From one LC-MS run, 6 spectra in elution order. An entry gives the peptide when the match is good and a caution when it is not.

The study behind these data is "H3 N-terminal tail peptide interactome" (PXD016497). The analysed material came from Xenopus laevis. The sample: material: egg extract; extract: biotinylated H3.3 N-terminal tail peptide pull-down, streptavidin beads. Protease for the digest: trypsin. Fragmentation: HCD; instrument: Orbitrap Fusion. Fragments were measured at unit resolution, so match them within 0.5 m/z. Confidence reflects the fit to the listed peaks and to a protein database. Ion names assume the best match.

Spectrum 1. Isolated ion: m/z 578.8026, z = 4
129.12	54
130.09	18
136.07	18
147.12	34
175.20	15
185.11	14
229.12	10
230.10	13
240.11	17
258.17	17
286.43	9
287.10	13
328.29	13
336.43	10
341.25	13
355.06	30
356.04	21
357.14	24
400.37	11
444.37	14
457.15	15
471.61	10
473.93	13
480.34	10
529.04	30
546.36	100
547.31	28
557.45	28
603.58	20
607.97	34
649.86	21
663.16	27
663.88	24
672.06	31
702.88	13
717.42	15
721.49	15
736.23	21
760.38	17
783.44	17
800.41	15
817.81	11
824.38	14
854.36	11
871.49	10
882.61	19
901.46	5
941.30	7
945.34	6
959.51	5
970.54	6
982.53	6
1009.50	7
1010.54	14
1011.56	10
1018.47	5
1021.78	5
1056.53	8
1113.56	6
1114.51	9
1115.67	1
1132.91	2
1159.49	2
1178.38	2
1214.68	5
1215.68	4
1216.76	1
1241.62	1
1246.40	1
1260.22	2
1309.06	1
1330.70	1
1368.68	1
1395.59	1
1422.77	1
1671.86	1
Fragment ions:
147.12	y1
603.58	y5
717.42	y6
959.51	y8
480.34	y8(2+)
1056.53	y9
529.04	y9(2+)
1113.56	y10
557.45	y10(2+)
1214.68	y11
607.97	y11(2+)
672.06	y12(2+)
721.49	y13(2+)
444.37	b4
800.41	b7
871.49	b8
970.54	b9
129.12	y1-H2O
258.17	y2-NH3
783.44	b7-NH3
854.36	b8-NH3
1010.54	b19-H2O(2+)
1215.68	y11+i
Peptide matches:
1. KSPMVEQAVQTGPLENQ[Deamidated]AQKK - 0.50
2. KSPMVEQAVQTGPLEN[Deamidated]QAQKK - 0.30
3. KSPMVEQAVQTGPLENQAQ[Deamidated]KK - 0.20
Positional isomers that this scan does not fully resolve.

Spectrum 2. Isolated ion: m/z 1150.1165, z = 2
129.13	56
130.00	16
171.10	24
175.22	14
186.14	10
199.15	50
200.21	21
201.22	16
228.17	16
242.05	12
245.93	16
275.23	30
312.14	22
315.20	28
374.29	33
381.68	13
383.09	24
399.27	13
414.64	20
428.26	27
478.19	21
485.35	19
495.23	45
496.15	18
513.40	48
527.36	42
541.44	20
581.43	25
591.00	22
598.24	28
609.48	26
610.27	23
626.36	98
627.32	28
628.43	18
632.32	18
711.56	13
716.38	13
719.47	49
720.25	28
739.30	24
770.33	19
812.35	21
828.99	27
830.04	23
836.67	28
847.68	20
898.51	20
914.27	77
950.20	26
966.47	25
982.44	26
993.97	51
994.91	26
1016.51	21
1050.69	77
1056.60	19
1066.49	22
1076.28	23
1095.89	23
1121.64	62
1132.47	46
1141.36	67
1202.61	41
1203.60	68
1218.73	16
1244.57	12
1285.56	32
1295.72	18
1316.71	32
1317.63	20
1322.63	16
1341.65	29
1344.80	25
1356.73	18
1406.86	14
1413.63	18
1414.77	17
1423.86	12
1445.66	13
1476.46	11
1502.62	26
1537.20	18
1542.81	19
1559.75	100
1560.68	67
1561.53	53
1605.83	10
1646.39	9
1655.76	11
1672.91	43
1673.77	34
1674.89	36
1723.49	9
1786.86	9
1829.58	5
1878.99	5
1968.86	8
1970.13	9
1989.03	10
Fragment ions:
275.23	y2
374.29	y3
632.32	y5
719.47	y6
1202.61	y10
1316.71	y11
1445.66	y12
1502.62	y13
1559.75	y14
1672.91	y15
993.97	y18(2+)
1050.69	y19(2+)
199.15	b2
312.14	b3
399.27	b4
513.40	b5
626.36	b6
982.44	b10
1322.63	b13
898.51	b17(2+)
129.13	y1-H2O
1968.86	y18-H2O
495.23	b5-H2O
609.48	b6-NH3
171.10	a2
711.56	a7
485.35	a5 or y4-H2O
496.15	b5-H2O+i
627.32	b6+i
1317.63	y11+i
1560.68	y14+i
1673.77	y15+i
Peptide matches:
1. VVISNLIGGENPEEKSEEVKK via the M+1 peak - 0.99
Monoisotopic mass: 2297.2115 Da; Matched intensity: 43%; Bond coverage: 16 of 20

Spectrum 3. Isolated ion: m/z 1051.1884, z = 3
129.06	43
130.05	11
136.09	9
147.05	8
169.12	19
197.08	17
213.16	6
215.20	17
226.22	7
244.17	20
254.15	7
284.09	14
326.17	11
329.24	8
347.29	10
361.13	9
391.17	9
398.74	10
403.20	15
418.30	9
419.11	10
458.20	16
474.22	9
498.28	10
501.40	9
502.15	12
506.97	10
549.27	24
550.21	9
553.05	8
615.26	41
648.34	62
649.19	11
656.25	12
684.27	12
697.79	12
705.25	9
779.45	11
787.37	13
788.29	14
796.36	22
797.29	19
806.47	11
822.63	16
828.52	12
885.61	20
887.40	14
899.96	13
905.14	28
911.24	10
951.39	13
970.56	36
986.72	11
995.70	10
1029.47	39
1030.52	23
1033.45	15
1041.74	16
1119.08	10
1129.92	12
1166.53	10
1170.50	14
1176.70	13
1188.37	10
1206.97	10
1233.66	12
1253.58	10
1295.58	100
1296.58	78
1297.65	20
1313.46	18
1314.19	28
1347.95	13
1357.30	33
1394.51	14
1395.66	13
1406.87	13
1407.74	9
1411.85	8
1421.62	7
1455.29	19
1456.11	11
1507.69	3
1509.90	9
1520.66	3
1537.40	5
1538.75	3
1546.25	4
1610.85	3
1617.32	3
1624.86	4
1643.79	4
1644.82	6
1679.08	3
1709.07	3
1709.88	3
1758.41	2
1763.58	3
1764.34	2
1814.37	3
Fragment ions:
361.13	y3
498.28	y4
796.36	y7
398.74	y7(2+)
911.24	y8
549.27	y9(2+)
1295.58	y11
648.34	y11(2+)
1394.51	y12
697.79	y12(2+)
1507.69	y13
1411.85	y26(2+)
329.24	b3
458.20	b4
1029.47	b10
1643.79	b16
822.63	b16(2+)
1206.97	b23(2+)
213.16	b2-NH3
787.37	a8
779.45	y21(3+) or y7-NH3
1030.52	b10+i
1296.58	y11+i
Peptide matches:
1. TKVENGEGTIPVESSDIVPTWDGIQHGER via the M+1 peak - 0.85
2. none of these - 0.15
Monoisotopic mass: 3149.5265 Da; Matched intensity: 35%; Bond coverage: 12 of 28

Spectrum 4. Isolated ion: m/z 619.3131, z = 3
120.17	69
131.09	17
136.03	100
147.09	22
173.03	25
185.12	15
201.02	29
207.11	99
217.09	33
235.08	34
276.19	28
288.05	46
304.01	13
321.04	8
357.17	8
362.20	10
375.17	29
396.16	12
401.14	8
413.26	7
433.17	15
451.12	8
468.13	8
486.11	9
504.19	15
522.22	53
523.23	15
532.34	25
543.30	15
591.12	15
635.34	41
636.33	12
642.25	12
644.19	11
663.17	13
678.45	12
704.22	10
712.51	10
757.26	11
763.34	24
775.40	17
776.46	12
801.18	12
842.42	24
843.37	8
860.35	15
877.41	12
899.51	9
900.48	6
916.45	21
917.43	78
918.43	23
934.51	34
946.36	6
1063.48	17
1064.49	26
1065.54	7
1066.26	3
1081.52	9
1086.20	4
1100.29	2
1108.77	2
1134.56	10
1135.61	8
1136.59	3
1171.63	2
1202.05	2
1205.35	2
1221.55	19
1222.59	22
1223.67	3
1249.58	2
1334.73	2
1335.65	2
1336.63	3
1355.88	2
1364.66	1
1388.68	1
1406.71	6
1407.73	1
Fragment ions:
147.09	y1
276.19	y2
375.17	y3
522.22	y4
635.34	y5
763.34	y7
877.41	y8
934.51	y9
468.13	y9(2+)
1081.52	y10
712.51	y14(2+)
235.08	b2
433.17	b4
504.19	b5
704.22	b7
775.40	b8
1221.55	b13
357.17	y3-H2O
860.35	y8-NH3
916.45	y9-H2O
917.43	y9-NH3
1064.49	y10-NH3
532.34	y10-H2O(2+)
1134.56	y11-H2O
1222.59	y12-NH3
1406.71	y14-NH3
304.01	b3-H2O
486.11	b5-H2O
757.26	b8-H2O
207.11	a2
217.09	b2-H2O or b4(2+)
120.17	imm F
136.03	imm Y
523.23	y4+i
636.33	y5+i
918.43	y9-NH3+i
1065.54	y10-NH3+i
1135.61	y11-H2O+i
1223.67	y12-NH3+i
1407.73	y14-NH3+i
Peptide matches:
1. AYSE[Dehydrated]ALSAFGNGALFVEK - 0.45
2. AYS[Dehydrated]EALSAFGNGALFVEK - 0.40
3. none of these - 0.15
Positional isomers that this scan does not fully resolve.

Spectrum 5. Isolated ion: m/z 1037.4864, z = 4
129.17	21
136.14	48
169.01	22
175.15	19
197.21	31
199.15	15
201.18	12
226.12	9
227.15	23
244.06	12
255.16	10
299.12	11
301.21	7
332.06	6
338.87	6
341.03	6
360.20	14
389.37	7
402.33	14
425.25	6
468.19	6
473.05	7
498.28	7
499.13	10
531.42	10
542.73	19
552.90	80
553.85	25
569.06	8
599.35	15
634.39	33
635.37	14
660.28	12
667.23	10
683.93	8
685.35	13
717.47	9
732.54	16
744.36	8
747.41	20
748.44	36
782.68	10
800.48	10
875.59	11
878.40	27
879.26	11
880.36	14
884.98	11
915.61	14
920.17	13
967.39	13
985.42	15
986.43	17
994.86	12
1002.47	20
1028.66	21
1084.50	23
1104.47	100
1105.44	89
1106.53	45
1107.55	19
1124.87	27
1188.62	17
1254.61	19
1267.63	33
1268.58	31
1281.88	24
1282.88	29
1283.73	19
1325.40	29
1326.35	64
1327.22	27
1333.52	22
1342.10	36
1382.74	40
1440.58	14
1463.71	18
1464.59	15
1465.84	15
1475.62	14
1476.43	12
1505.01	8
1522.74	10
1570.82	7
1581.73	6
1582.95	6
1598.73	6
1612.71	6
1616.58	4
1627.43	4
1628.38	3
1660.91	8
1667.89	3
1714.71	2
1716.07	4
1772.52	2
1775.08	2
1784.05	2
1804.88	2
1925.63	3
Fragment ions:
175.15	y1
402.33	y3
531.42	y4
660.28	y5
747.41	y6
878.40	y7
1104.47	y9
552.90	y9(2+)
1267.63	y10
634.39	y10(2+)
683.93	y11(2+)
1463.71	y12
732.54	y12(2+)
499.13	b6
685.35	b8
800.48	b9
985.42	b11
1084.50	b12
542.73	b12(2+)
599.35	b13(2+)
1254.61	b14
748.44	b16(2+)
884.98	b19(2+)
1342.10	b26(2+)
1465.84	y25-H2O(2+)
667.23	b8-H2O
967.39	b11-H2O
255.16	a4
136.14	imm Y
879.26	y7+i
1105.44	y9+i
1268.58	y10+i
1464.59	y12+i
Peptide matches:
1. GPGATDSVDGQVLGQLSGEEPDRTWEPVYPEMSEEQVR via the M+2 peak - 0.98
Monoisotopic mass: 4143.8967 Da; Matched intensity: 48%; Bond coverage: 19 of 37

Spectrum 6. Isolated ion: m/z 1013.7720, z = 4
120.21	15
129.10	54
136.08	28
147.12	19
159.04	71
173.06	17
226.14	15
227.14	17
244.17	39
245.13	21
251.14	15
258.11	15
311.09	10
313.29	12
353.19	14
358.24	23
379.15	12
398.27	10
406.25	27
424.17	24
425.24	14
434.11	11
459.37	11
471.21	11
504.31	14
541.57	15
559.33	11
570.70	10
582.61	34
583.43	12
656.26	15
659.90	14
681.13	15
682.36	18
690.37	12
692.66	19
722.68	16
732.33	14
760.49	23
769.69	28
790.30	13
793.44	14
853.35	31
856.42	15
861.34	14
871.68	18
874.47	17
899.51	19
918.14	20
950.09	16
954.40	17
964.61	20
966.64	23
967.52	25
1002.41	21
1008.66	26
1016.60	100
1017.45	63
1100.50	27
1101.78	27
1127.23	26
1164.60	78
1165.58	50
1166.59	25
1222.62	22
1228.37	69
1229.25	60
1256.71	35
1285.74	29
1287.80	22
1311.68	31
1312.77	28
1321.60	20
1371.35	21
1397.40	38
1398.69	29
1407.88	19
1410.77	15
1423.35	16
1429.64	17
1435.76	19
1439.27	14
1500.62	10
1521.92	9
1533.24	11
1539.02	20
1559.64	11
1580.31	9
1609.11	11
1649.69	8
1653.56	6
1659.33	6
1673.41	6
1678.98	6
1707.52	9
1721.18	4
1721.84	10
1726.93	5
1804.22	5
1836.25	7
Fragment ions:
147.12	y1
853.35	y7
966.64	y8
1164.60	y10
582.61	y10(2+)
1311.68	y11
1410.77	y12
251.14	b2
379.15	b3
790.30	b7
1407.88	b12
1016.60	b18(2+)
1228.37	b23(2+)
1321.60	b24(2+)
129.10	y1-H2O
244.17	y2-NH3
1649.69	y14-H2O
120.21	imm F
159.04	imm W
1165.58	y10+i
1312.77	y11+i
Peptide matches:
1. LHQAQVIQWVGFSDSHVVPPASAWVFPTLGIM[Oxidation]QFNK via the M+1 peak - 0.80
2. LHQAQVIQ[Deamidated]WVGFSDSHVVPPASAWVFPTLGIM[Oxidation]QFNK - 0.05
3. none of these - 0.15
A deamidated peptide is hard to tell from a heavier isotope of the unmodified one.